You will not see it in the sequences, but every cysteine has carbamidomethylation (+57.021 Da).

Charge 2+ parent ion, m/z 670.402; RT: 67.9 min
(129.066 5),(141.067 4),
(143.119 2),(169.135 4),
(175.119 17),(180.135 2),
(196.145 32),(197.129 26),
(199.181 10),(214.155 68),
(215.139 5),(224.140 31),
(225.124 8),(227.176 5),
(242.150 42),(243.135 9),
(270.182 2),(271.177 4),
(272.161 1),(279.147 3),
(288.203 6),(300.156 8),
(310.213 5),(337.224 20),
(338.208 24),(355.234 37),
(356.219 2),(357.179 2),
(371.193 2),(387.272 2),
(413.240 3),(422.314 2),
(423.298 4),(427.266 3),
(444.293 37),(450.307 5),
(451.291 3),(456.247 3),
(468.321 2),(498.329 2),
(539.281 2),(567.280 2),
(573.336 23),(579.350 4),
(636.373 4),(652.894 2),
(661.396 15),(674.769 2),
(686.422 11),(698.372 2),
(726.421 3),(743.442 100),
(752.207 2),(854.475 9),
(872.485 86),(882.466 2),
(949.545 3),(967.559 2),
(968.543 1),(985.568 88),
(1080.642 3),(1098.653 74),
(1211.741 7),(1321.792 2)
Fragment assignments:
| m/z | ion |
|---|---|
| 175.12 | y1 |
| 199.18 | internal LL-CO |
| 214.16 | a2 |
| 215.14 | internal LE-CO |
| 224.14 | b2-H2O |
| 225.12 | b2-NH3 |
| 227.18 | internal LL |
| 242.15 | b2 |
| 243.14 | internal LE |
| 270.18 | internal GVL |
| 271.18 | y2-NH3 |
| 288.20 | y2 |
| 300.16 | internal LEG |
| 337.22 | b3-H2O |
| 338.21 | b3-NH3 |
| 355.23 | b3 |
| 356.22 | internal LLE |
| 357.18 | internal GLEG |
| 387.27 | y3 |
| 413.24 | internal LLEG |
| 427.27 | y4-NH3 |
| 444.29 | y4 |
| 450.31 | b4-H2O |
| 451.29 | b4-NH3 |
| 468.32 | b4 |
| 573.34 | y5 |
| 579.35 | b5-H2O |
| 636.37 | b6-H2O |
| 661.40 | precursor-H2O++ |
| 686.42 | y6 |
| 726.42 | y7-NH3 |
| 743.44 | y7 |
| 854.48 | y8-H2O |
| 872.49 | y8 |
| 967.56 | y9-H2O |
| 968.54 | y9-NH3 |
| 985.57 | y9 |
| 1080.64 | y10-H2O |
| 1098.65 | y10 |
| 1211.74 | y11 |
Best candidate: QLLLEGLEGVLR
How sure: very high
Mods: none
Formula: C60H106N16O18
Theoretical neutral mass: 1338.7871 Da
Cleavages seen: 11 of 11
From protein: Gasdermin-D (GSDMD, P57764)
Observed mass: 1338.789 Da
Residues the ladder does not order: none

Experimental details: Sample organism: Homo sapiens. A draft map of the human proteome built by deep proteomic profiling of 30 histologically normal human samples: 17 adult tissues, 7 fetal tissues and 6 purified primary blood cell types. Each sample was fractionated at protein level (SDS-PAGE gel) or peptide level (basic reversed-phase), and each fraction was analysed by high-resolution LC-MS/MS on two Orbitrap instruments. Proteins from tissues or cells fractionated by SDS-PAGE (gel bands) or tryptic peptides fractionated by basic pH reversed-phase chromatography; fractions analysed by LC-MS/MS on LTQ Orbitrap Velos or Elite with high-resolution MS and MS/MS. Conditions of this sample: clinical group: histologically normal; time: adult; material: monocytes; extract: basic reversed-phase peptide fractionation; method: basic reversed-phase fractionation, LTQ Orbitrap Elite; fraction: 02. Dissociation method: HCD.